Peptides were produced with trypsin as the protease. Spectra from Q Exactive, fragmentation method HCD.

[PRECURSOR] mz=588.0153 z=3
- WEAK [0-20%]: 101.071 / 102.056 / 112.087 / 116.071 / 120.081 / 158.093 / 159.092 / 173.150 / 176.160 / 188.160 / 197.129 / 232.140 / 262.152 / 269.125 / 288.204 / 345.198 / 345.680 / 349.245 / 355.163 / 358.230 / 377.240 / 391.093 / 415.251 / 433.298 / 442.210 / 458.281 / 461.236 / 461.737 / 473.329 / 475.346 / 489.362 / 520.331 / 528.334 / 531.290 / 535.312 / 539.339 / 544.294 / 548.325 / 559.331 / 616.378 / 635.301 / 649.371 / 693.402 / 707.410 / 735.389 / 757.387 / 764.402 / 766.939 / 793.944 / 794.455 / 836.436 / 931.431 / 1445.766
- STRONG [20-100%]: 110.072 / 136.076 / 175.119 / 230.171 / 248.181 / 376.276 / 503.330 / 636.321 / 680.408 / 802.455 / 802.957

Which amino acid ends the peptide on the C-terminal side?
Arginine, i.e. R.

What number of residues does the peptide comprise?
A total of 11 residues.

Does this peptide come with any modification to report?
Yes, the peptide bears a TMT 6/10/11-plex tag on the N-terminus and a TMT 6/10/11-plex tag on K5.

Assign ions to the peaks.
175.119 is y1 +R, 531.290 is y4 +QVE, 757.387 is y6 +PE, 693.402 is y10(2+), 377.240 is b1 +(tmt)-F, 535.312 is b3 +TG, 503.330 is b5(2+) +LK(tmt), 616.378 is b7(2+) +PE, 680.408 is b8(2+) +Q, 158.093 is y1-NH3, 349.245 is a1, 355.163 is int. PEQ, 101.071 is immonium Q, 102.056 is immonium E, 112.087 is immonium R-NH3, 120.081 is immonium F, 230.171 is intact tag

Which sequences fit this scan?
(tmt)-FTGLK(tmt)PEQVER
Probability correct: 99%

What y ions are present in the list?
y1, y4, y6 and y10.

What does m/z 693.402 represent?
The ion observed at m/z 693.402 is y10(2+). It represents the last 10 residues (TGLKPEQVER), charge 2+.

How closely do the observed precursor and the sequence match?
Theoretical m/z 588.0136; mass error +2.8 ppm.

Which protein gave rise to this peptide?
Aspartate aminotransferase (GOT2, A0A669C215), residues 381 to 391.